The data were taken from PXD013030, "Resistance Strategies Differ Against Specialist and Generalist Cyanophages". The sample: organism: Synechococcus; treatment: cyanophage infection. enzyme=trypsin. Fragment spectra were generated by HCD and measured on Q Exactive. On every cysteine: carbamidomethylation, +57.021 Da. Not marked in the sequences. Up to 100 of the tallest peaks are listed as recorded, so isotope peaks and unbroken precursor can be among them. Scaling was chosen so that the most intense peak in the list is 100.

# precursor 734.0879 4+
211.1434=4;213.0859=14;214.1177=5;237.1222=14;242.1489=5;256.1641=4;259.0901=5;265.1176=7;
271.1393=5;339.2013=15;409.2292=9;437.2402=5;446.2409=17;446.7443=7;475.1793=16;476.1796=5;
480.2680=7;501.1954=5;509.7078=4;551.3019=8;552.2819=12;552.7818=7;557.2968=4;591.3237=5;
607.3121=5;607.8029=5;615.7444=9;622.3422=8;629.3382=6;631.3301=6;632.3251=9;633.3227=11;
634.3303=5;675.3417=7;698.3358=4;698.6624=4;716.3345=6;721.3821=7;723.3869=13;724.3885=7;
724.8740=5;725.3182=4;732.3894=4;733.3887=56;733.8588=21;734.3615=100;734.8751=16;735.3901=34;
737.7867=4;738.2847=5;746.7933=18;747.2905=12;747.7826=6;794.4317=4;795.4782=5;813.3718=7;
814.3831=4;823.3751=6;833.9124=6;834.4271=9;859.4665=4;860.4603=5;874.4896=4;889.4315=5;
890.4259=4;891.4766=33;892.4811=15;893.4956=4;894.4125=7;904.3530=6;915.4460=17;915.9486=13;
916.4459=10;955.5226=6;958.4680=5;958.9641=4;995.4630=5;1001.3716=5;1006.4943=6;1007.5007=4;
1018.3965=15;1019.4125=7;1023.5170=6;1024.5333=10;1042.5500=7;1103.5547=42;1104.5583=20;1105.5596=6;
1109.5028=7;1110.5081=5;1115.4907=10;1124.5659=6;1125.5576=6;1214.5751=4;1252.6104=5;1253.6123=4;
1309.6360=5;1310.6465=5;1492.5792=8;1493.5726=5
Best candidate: CCDKPATANPDFDPLQPDPATAAAPHR (prob. 0.99)
Formula: C124H189N37O42S2; Calculated mass: 2932.3232 Da; Error: -0.2 ppm; Backbone bonds with an ion: 13 of 26; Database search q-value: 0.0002; Measured neutral mass: 2932.322 Da
Peak labels: 211.1434 -> int PL; 213.0859 -> int PD; 214.1177 -> int AAA; 242.1489 -> int LQ; 339.2013 -> int PLQ; 409.2292 -> y3; 437.2402 -> y9-H2O(2+); 446.2409 -> y9(2+); 446.7443 -> y9(2+) iso1; 475.1793 -> int PDFD; 476.1796 -> int PDFD iso1; 480.2680 -> y4; 501.1954 -> b9-NH3(2+); 509.7078 -> b9(2+); 551.3019 -> y5; 552.2819 -> y11(2+); 552.7818 -> y11(2+) iso1; 607.3121 -> y12-H2O(2+); 607.8029 -> y12-NH3(2+); 615.7444 -> b11(2+); 622.3422 -> y6; 721.3821 -> y14(2+); 723.3869 -> y7; 724.3885 -> y7 iso1; 737.7867 -> b13-H2O(2+); 738.2847 -> b13-NH3(2+); 746.7933 -> b13(2+); 747.2905 -> b13(2+) iso1; 794.4317 -> y8; 891.4766 -> y9; 892.4811 -> y9 iso1; 904.3530 -> b8; 958.4680 -> y18(2+); 958.9641 -> y18(2+) iso1; 1001.3716 -> b9-NH3; 1006.4943 -> y10; 1007.5007 -> y10 iso1; 1018.3965 -> b9; 1103.5547 -> y11; 1104.5583 -> y11 iso1; 1105.5596 -> y11 iso2; 1214.5751 -> y12-NH3; 1492.5792 -> b13; 1493.5726 -> b13 iso1